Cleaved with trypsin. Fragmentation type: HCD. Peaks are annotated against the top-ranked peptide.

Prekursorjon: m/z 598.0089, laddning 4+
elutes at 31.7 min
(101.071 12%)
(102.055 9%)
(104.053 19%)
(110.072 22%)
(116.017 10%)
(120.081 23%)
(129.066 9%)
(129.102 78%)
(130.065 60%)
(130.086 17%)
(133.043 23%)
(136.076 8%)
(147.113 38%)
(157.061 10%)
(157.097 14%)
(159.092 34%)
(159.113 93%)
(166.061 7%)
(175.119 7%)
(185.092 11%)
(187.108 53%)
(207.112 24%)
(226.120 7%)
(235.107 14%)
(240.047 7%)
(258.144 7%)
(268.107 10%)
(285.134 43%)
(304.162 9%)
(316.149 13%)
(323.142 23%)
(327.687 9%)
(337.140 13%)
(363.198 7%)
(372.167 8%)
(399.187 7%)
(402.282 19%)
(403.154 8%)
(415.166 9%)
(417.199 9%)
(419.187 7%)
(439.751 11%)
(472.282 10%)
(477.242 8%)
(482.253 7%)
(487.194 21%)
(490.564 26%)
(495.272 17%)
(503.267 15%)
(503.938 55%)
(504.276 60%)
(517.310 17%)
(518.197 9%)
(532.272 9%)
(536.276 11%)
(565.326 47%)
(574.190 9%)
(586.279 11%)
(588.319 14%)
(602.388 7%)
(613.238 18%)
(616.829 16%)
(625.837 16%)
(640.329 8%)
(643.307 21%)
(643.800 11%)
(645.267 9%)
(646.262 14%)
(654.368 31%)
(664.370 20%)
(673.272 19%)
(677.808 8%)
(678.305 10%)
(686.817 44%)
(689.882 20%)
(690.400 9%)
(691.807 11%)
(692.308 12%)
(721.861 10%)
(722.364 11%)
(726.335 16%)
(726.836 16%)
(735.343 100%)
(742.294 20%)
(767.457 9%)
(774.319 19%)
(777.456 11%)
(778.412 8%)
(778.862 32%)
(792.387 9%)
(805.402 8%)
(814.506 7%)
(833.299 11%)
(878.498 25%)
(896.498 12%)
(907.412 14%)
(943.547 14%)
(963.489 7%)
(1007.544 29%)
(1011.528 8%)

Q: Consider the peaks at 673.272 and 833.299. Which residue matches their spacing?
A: Delta = 160.027; match: cysteine (C) with carbamidomethylation (residue mass 160.031).

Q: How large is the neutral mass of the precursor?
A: 2388.006 Da, obtained as 4 × (m/z − 1.00728).

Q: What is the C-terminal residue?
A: Lysine [K].

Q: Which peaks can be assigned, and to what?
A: 147.11: y1 +K, 402.28: y3 +RV, 517.31: y4 +D, 654.37: y5 +H, 327.69: y5++, 767.46: y6 +I, 896.50: y7 +E, 1011.53: y8 +D, 586.28: y9++ +C[Carbamidomethyl], 643.31: y10++ +N, 686.82: y11++ +S, 735.34: y12++ +P, 490.56: y12+++, 778.86: y13++ +S, 285.13: b2 +FH, 372.17: b3 +S, 487.19: b4 +D, 673.27: b5 +W, 337.14: b5++, 833.30: b6 +C[Carbamidomethyl], 129.10: y1-H2O, 130.09: y1-NH3, 677.81: y11-H2O++, 678.31: y11-NH3++, 726.34: y12-H2O++, 726.84: y12-NH3++, 574.19: int PSNC[Carbamidomethyl]D, 102.06: Imm-E, 110.07: Imm-H, 120.08: Imm-F, 133.04: Imm-C(cam), 159.09: Imm-W

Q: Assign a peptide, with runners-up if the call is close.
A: FHSDWC[Carbamidomethyl]SPSNC[Carbamidomethyl]DEIHDRVK, almost certain, 99%